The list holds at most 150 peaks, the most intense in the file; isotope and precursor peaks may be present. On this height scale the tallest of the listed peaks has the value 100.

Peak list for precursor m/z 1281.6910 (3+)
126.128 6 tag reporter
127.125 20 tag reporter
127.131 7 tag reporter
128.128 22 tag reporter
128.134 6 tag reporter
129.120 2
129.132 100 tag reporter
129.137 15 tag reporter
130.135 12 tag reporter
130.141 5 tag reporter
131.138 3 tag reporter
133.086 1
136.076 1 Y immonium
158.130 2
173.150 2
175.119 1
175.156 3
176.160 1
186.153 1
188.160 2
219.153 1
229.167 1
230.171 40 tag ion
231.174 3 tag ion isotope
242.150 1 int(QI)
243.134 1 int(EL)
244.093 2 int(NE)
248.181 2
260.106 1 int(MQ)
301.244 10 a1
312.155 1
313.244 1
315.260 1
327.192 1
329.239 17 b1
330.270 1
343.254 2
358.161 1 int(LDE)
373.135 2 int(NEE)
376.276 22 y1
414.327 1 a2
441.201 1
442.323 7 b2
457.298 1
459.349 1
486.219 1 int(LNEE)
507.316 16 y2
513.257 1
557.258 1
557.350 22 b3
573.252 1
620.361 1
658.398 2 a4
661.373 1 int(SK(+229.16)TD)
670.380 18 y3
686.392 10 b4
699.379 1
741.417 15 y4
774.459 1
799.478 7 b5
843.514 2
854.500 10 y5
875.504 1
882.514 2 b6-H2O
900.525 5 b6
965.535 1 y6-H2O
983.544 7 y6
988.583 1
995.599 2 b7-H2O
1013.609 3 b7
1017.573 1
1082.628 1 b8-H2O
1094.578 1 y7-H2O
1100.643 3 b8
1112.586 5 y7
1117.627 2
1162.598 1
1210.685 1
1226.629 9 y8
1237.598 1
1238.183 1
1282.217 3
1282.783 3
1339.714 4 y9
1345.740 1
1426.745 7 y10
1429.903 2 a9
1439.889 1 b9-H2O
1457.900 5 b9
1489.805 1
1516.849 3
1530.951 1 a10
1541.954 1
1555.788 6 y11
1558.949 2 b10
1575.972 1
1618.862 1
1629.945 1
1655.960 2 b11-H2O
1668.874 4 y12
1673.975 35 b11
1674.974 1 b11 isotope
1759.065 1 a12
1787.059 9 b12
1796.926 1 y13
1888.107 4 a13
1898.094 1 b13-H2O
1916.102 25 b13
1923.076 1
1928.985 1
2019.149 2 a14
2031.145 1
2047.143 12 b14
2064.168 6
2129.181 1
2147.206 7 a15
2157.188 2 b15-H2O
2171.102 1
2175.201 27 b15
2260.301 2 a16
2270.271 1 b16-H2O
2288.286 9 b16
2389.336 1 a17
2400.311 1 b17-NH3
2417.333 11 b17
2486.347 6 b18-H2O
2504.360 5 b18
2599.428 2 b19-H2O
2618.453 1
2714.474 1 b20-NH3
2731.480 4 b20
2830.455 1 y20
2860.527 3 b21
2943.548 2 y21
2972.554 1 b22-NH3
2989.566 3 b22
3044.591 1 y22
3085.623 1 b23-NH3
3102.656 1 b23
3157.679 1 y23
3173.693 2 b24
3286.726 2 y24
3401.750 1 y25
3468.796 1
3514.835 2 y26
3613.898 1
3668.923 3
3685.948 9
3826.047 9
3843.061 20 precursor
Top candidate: (+229.16)-VLDELTLSK(+229.16)TDLEMQIESLNEELAYMK(+229.16) - 0.99
Modifications: a TMT 6/10/11-plex tag on the N-terminus, a TMT 6/10/11-plex tag on K9 and a TMT 6/10/11-plex tag on K27; Calculated mass: 3842.0553 Da; Mass error: -1.1 ppm; Matched intensity: 88%; From protein: Keratin, type I cytoskeletal 13 (KRT13, P13646); Location: 214-240; Measured neutral mass: 3842.051 Da; Order not shown by the fragments: none

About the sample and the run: The specimen is from Homo sapiens. The digest was prepared with trypsin. Tandem mass spectra were obtained on Q Exactive HF-X. Note that fragments of known charge are reported as if singly charged.